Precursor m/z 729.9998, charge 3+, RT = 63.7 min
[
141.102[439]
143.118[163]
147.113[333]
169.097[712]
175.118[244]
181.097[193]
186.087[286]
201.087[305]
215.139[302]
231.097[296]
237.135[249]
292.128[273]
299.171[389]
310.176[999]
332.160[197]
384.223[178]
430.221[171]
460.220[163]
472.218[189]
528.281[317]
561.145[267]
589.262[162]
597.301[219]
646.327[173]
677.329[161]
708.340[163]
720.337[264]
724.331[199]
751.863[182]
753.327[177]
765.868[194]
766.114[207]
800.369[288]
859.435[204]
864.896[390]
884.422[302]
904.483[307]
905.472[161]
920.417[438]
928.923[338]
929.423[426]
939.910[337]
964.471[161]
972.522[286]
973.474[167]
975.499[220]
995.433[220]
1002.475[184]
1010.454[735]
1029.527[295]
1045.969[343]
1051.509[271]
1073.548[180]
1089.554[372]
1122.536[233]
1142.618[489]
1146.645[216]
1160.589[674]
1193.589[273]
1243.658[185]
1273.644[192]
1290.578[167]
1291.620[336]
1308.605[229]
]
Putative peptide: PAYQQ[Deamidated]YQDAANNLREDYK
Est. probability: 98%
Runners-up: -
Monoisotopic mass: 2186.9869 Da
Error: -4.2 ppm
Matched intensity: 42%
Bonds covered: 11 of 17
Source protein: Protein disulfide-isomerase A4 (PDIA4, P13667)
Residues: 318-335
Precursor neutral mass: 2186.978 Da
Fragment matches: a2 = 141.102; y1 = 147.113; b2 = 169.097; y2 = 310.176; b3 = 332.160; b4 = 460.220; b5 = 589.262; y10++ = 597.301; p-NH3+++ = 724.331; y13++ = 800.369; y14++ = 864.896; y15-NH3++ = 920.417; y15++ = 928.923; y15++ iso1 = 929.423; b16++ = 939.910; y16++ = 1010.454; y17++ = 1045.969; y8 = 1051.509; y9 = 1122.536; y10 = 1193.589; y11 = 1308.605

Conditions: Sample origin: Homo sapiens. Experimental condition: strain: NB4; material: cells; medium: RPMI-1640; method: label-free nanoLC-MS/MS, Q Exactive, Top10 HCD. Fragmentation was carried out by HCD.